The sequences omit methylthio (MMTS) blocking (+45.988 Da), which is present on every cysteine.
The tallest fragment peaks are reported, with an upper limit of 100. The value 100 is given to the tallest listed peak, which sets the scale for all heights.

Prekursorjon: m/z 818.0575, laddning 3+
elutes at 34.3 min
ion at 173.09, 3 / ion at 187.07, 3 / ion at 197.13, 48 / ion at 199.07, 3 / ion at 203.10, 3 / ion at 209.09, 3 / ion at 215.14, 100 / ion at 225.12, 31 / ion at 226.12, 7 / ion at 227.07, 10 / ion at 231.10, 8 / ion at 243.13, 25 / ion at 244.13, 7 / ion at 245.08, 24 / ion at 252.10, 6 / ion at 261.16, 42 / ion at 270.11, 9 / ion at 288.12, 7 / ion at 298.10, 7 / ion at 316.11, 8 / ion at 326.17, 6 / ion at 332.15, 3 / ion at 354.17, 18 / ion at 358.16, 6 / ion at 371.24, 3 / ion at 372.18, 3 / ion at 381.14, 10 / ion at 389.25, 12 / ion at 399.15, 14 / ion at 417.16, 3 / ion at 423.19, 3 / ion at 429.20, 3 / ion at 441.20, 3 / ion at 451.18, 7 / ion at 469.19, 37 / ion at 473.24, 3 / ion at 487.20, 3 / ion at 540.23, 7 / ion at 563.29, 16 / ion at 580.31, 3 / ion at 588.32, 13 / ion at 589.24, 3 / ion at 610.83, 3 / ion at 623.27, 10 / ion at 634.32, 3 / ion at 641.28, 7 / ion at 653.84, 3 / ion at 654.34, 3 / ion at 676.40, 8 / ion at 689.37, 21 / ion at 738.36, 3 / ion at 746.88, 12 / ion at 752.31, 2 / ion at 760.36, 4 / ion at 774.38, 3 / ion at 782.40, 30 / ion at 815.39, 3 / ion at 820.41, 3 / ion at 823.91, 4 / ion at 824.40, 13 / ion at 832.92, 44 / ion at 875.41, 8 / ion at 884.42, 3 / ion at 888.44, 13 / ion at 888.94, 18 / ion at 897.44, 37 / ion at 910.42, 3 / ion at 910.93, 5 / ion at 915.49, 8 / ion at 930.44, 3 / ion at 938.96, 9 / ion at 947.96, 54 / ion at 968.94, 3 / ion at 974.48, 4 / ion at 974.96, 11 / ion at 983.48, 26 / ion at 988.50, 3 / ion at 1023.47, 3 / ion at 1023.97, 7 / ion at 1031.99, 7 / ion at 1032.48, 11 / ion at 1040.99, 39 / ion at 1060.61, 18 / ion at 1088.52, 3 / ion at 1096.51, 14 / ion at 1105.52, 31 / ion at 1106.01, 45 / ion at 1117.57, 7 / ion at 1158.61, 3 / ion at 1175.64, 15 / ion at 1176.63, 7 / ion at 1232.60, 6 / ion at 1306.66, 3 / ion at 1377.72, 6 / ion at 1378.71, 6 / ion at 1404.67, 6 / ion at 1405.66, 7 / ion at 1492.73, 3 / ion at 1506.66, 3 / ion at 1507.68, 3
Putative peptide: ELEDATETADAMN(+0.98)REVSSLKNK
Posterior probability: 0.98
Other candidates: n/a
Modified residues: deamidation on N13
Calculated mass: 2451.1435 Da
Precursor mass error: +2.9 ppm
Share of listed intensity explained: 78%
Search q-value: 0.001
Protein: Myosin-9 (Myh9, Q8VDD5)
Residues: 1899-1920
Organism: Mus musculus
Measured neutral mass: 2451.151 Da
Residues the ladder does not order: E1-L2, R14-V16, S17-L19, N21-K22
Assignments: y2 (261.16) | y3 (389.25) | y6 (676.40) | y9 (1060.61) | y10 (1175.64) | y10++ (588.32) | y11++ (653.84) | y12 (1377.72) | y12++ (689.37) | y13 (1492.73) | y13++ (746.88) | y14++ (782.40) | y15++ (832.92) | y16++ (897.44) | y17++ (947.96) | y18++ (983.48) | y19++ (1040.99) | y20++ (1105.52) | b2 (243.13) | b3 (372.18) | b4 (487.20) | b20++ (1096.51) | y2-NH3 (244.13) | y3-H2O (371.24) | y10-NH3 (1158.61) | y13-NH3++ (738.36) | y15-H2O++ (823.91) | y15-NH3++ (824.40) | y16-H2O++ (888.44) | y16-NH3++ (888.94) | y17-H2O++ (938.96) | y18-H2O++ (974.48) | y18-NH3++ (974.96) | y19-H2O++ (1031.99) | b2-H2O (225.12) | b3-H2O (354.17) | b4-H2O (469.19) | b5-H2O (540.23) | b6-H2O (641.28) | b19-H2O++ (1023.47) | a2 (215.14) | int AT (173.09) | int DA (187.07) | int TE-CO (203.10) | int ED-H2O (227.07) | int TE (231.10) | int ED (245.08) | int DAT-H2O (270.11) | int DAT (288.12) | int EDA-H2O (298.10) | int EDA (316.11) | int TET (332.15) | int LED (358.16) | int EDAT (417.16) | int LEDA (429.20) | y11++ M+1 (654.34) | b19-H2O++ M+1 (1023.97) | y20++ M+1 (1106.01) | y12 M+1 (1378.71)

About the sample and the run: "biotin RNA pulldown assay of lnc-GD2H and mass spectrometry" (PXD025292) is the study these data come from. Material from Mus musculus was analysed. The protease used was trypsin. Mass spectrometer: Q Exactive.